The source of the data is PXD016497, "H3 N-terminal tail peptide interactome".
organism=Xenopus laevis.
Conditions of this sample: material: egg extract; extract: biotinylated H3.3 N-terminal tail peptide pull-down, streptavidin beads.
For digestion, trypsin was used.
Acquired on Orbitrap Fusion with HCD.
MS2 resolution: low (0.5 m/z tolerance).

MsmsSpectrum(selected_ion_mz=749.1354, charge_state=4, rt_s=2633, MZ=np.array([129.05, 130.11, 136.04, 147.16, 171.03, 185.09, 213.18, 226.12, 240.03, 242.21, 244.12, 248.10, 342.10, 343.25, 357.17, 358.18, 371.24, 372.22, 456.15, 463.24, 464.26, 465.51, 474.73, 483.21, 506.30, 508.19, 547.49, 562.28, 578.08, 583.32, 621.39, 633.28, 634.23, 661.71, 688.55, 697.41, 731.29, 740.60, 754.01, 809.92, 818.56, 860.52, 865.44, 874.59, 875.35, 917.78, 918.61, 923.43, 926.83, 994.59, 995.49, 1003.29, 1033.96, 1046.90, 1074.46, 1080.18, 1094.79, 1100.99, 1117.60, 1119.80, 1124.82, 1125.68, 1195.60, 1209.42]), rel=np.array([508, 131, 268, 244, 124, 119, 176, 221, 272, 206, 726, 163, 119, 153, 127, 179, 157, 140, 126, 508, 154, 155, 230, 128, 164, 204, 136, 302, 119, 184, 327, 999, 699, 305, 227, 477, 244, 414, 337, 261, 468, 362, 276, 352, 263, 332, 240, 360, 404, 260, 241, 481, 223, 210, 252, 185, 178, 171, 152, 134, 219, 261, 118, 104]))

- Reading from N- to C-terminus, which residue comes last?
  K, that is, lysine.

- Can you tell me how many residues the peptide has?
  Peptide length = 27 residues.

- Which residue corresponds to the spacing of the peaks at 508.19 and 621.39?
  Delta = 113.20; match: leucine or isoleucine (L/I) (residue mass 113.08).

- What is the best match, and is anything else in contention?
  EKHILPSSNSGNELQLEQENIAVSQTK (almost certain, 99%)

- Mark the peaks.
  - 129.05: y1-H2O
- 147.16: y1
- 240.03: b2-H2O
- 248.10: y2
- 358.18: y3-H2O
- 463.24: y4
- 464.26: y4 isotope
- 465.51: b13+++
- 508.19: b4
- 547.49: b10++
- 562.28: y5
- 621.39: b5
- 633.28: y6
- 688.55: b13-H2O++
- 697.41: b13++
- 754.01: b14++
- 860.52: y8
- 865.44: y15++ or b16-H2O++
- 874.59: b16++
- 1003.29: b18++
- 1117.60: y10
- 1124.82: b20++

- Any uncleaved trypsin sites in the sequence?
  Missed cleavages: 1; C-terminal to K2.

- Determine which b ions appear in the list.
  b4, b5, b10, b13, b14, b16, b18 and b20.

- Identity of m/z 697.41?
  The peak at m/z 697.41 belongs to b13++, i.e. the first 13 residues (EKHILPSSNSGNE), charge 2+.

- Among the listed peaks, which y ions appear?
  y1, y2, y4, y5, y6, y8 and y10.